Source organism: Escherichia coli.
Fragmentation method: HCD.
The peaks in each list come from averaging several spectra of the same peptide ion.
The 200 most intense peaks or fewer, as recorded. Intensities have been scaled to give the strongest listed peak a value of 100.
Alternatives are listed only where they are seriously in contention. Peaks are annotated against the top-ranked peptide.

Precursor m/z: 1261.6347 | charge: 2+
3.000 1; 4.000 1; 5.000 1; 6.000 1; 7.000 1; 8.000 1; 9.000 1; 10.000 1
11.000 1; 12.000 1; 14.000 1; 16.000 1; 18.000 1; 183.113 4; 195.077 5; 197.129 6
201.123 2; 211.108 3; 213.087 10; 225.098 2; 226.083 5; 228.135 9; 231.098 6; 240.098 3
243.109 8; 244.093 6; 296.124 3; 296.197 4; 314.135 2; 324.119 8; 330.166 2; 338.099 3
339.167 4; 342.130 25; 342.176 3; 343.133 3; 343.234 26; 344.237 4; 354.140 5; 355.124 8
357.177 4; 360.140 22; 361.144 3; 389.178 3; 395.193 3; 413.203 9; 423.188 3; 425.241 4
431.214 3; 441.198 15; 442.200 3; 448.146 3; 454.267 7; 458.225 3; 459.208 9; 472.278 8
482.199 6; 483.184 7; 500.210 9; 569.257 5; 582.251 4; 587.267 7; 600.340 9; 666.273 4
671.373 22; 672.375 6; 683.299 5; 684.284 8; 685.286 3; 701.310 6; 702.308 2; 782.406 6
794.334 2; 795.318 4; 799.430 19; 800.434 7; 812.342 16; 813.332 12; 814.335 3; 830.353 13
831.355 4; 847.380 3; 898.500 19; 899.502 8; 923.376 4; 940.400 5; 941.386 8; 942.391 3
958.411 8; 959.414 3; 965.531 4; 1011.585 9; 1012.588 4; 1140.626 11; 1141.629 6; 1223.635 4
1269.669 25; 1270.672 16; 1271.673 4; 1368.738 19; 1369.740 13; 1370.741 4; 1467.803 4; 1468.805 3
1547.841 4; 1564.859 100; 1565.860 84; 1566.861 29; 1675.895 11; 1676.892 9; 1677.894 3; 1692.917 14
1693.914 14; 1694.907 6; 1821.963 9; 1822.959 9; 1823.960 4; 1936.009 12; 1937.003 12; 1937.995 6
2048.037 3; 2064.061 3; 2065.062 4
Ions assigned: 343.23 -> y3 +PVK, 472.28 -> y4 +E, 600.34 -> y5 +Q, 671.37 -> y6 +A, 799.43 -> y7 +Q, 898.50 -> y8 +V, 1011.59 -> y9 +I, 1140.63 -> y10 +E, 1269.67 -> y11 +E, 1368.74 -> y12 +V, 1467.80 -> y13 +V, 1564.86 -> y14 +P, 1692.92 -> y15 +Q, 1821.96 -> y16 +E, 1936.01 -> y17 +N, 2064.06 -> y18 +Q, 231.10 -> b2 +ET, 360.14 -> b3 +E, 459.21 -> b4 +V, 587.27 -> b5 +Q, 701.31 -> b6 +N, 830.35 -> b7 +E, 958.41 -> b8 +Q, 454.27 -> y4-H2O, 782.41 -> y7-NH3, 1547.84 -> y14-NH3, 1675.90 -> y15-NH3, 213.09 -> b2-H2O, 342.13 -> b3-H2O, 441.20 -> b4-H2O, 569.26 -> b5-H2O, 683.30 -> b6-H2O, 684.28 -> b6-NH3, 812.34 -> b7-H2O, 813.33 -> b7-NH3, 940.40 -> b8-H2O, 941.39 -> b8-NH3, 431.21 -> a4, 197.13 -> internal PV, 226.08 -> internal NE-H2O, 228.14 -> internal VQ, 243.11 -> internal QN, 244.09 -> internal NE, 296.20 -> internal PVV, 330.17 -> internal TEV, 339.17 -> internal EVQ-H2O, 342.18 -> internal VQN, 357.18 -> internal EVQ, 425.24 -> internal PVVE, 458.23 -> internal TEVQ, 500.21 -> internal QNEQ, 343.13 -> b3-H2O iso1, 344.24 -> y3 iso1, 361.14 -> b3 iso1, 442.20 -> b4-H2O iso1, 672.38 -> y6 iso1, 685.29 -> b6-NH3 iso1, 702.31 -> b6 iso1, 800.43 -> y7 iso1, 814.34 -> b7-NH3 iso1, 831.36 -> b7 iso1, 899.50 -> y8 iso1, 942.39 -> b8-NH3 iso1, 959.41 -> b8 iso1, 1012.59 -> y9 iso1, 1141.63 -> y10 iso1, 1270.67 -> y11 iso1, 1271.67 -> y11 iso2, 1369.74 -> y12 iso1, 1370.74 -> y12 iso2, 1468.81 -> y13 iso1, 1565.86 -> y14 iso1, 1566.86 -> y14 iso2, 1676.89 -> y15-NH3 iso1, 1677.89 -> y15-NH3 iso2, 1693.91 -> y15 iso1, 1694.91 -> y15 iso2, 1822.96 -> y16 iso1, 1823.96 -> y16 iso2, 1937.00 -> y17 iso1, 1938.00 -> y17 iso2, 2065.06 -> y18 iso1
Best hit: ETEVQNEQPVVEEIVQAQEPVK
Probability: 99%
Formula: C108H176N28O41
Monoisotopic mass: 2521.2548 Da
Intensity explained: 88%
Cleavages seen: 18 of 21
Source protein: Signal recognition particle receptor FtsY (ftsY, P10121)
Residues: 25-46